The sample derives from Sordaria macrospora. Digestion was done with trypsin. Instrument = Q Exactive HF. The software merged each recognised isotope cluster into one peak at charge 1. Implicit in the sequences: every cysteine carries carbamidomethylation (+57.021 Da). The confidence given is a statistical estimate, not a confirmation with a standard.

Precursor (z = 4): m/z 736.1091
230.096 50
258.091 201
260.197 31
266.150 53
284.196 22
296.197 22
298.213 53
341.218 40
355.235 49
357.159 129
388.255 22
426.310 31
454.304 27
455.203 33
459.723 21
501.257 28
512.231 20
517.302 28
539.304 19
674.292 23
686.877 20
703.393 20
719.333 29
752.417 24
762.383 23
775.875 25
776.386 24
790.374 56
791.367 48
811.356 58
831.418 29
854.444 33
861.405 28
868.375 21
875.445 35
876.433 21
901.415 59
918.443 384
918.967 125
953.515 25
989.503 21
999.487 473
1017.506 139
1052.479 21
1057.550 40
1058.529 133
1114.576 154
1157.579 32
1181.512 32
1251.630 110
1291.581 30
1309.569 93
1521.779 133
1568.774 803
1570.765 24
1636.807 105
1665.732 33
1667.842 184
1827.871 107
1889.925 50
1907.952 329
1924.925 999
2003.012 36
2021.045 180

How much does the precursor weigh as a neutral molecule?
2940.407 Da; that is (m/z − 1.00728) times 4.

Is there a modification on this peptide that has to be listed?
Yes; oxidation on M5.

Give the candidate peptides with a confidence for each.
SKEIM[+15.9949]NAAGVPCVPGYHGPEQSVEQLK
Estimated probability: 99%

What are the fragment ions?
int PC-CO = 230.10, int PC = 258.09, y2+ = 260.20, int VPC = 357.16, y3+ = 388.26, int PGYH = 455.20, b9++ = 459.72, y4+ = 517.30, y6+ = 703.39, b6+ = 719.33, a7+ = 762.38, y14-H2O++ = 775.88, y14-NH3++ = 776.39, b7+ = 790.37, b8+ = 861.41, b9-NH3+ = 901.42, b9+ = 918.44, a10+ = 989.50, b10-H2O+ = 999.49, b10+ = 1017.51, y9+ = 1057.55, b11+ = 1114.58, y11+ = 1251.63, y14+ = 1568.77, y15+ = 1667.84, b17+ = 1827.87, y17+ = 1924.93

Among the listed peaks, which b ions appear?
b6, b7, b8, b9, b10, b11 and b17.

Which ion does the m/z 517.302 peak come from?
m/z: 517.302 | Ion: y4+ | Description: the last 4 residues (EQLK), charge 1+

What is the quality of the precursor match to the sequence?
The expected m/z is 736.1100, making the error -1.3 ppm.

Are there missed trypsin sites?
1, namely after K2.